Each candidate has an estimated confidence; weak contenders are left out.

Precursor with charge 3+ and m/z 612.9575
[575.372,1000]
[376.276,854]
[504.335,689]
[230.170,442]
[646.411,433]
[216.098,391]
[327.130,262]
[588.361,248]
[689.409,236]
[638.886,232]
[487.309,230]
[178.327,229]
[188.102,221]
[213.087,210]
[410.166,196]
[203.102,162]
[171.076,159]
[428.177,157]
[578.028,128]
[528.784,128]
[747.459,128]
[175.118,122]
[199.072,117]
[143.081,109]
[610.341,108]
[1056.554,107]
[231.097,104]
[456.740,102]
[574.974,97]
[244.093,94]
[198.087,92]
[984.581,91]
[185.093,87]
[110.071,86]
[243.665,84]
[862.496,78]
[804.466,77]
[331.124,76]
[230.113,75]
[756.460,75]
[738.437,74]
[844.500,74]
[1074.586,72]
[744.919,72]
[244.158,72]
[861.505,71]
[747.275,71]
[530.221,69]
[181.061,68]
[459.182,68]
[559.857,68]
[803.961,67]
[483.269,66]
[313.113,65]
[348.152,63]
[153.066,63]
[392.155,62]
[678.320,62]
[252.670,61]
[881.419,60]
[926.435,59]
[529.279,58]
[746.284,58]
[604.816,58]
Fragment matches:
- y1 +K[TMT6plex], 376.28
- y2 +Q, 504.34
- y2^2, 252.67
- y3 +A, 575.37
- y4 +A, 646.41
- y5 +T, 747.46
- y6 +N, 861.51
- b2 +NT, 216.10
- b3 +D, 331.12
- b4 +Q, 459.18
- b5 +A, 530.22
- y2-NH3, 487.31
- y2-NH3^2, 244.16
- y8-NH3, 1056.55
- y8-NH3^2, 528.78
- b2-H2O, 198.09
- b2-NH3, 199.07
- b3-H2O, 313.11
- b7-H2O, 746.28
- a2, 188.10
- int AA, 143.08
- int PD-CO, 185.09
- int PD, 213.09
- int DQ, 244.09
- int PDN, 327.13
- int PDNT, 428.18
- intact tag, 230.17
Assignment: NTDQASM[Oxidation]PDNTAAQK[TMT6plex]
How sure: 98%
Monoisotopic mass: 1835.8522 Da; Mass error: -0.9 ppm; Intensity explained: 62%; Bond coverage: 10 of 14; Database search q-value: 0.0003; Observed mass: 1835.851 Da; Order taken from the database: N1-T2, S6-D9

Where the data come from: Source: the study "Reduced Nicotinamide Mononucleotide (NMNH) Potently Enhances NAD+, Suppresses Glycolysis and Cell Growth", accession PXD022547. In terms of species, the sample is from Homo sapiens. Sample details: material: cultured cells. Proteins were subjected to digestion with trypsin. Fragment spectra were generated by HCD and measured on Orbitrap Fusion Lumos.